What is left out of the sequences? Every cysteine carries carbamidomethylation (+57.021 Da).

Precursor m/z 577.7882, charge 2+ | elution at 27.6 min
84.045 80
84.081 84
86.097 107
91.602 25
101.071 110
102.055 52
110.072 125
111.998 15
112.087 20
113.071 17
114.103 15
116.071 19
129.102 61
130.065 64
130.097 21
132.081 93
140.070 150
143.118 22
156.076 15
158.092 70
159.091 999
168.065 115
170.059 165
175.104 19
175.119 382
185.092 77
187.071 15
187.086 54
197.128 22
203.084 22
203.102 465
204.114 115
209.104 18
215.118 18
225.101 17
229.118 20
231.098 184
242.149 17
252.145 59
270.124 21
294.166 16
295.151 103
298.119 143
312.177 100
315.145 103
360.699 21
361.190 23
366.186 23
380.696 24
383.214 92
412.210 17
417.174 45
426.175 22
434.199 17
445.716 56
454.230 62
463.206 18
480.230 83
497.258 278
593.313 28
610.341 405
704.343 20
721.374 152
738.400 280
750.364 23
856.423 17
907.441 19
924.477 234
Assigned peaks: 175.119 [y1 +R] | 312.177 [y2 +H] | 383.214 [y3 +A] | 497.258 [y4 +N] | 610.341 [y5 +L] | 738.400 [y6 +Q] | 924.477 [y7 +W] | 231.098 [b2 +TE] | 417.174 [b3 +W] | 158.092 [y1-NH3] | 294.166 [y2-H2O] | 295.151 [y2-NH3] | 366.186 [y3-NH3] | 480.230 [y4-NH3] | 593.313 [y5-NH3] | 721.374 [y6-NH3] | 361.190 [y6-NH3(2+)] | 454.230 [y7-NH3(2+)] | 203.102 [a2] | 209.104 [int. AH] | 242.149 [int. QL] | 315.145 [int. WQ] | 84.045 [Imm-E-H2O] | 86.097 [Imm-L/I] | 101.071 [Imm-Q] | 102.055 [Imm-E] | 110.072 [Imm-H] | 112.087 [Imm-R-NH3] | 159.091 [Imm-W]
Sequence: TEWQLNAHR
Match confidence: almost certain, 99%
Mods: none
Error: -0.9 ppm
Explained intensity: 73%
Protein match: Collagen alpha-1(XII) chain (COL12A1, Q99715)
Residues: 1249-1257
Organism: Homo sapiens
Precursor neutral mass: 1153.562 Da
Order taken from the database: T1-E2

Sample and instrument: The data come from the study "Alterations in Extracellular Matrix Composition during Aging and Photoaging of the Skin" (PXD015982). The sample comes from Homo sapiens. The proteins were cleaved with trypsin. Data were collected on LTQ Orbitrap Velos.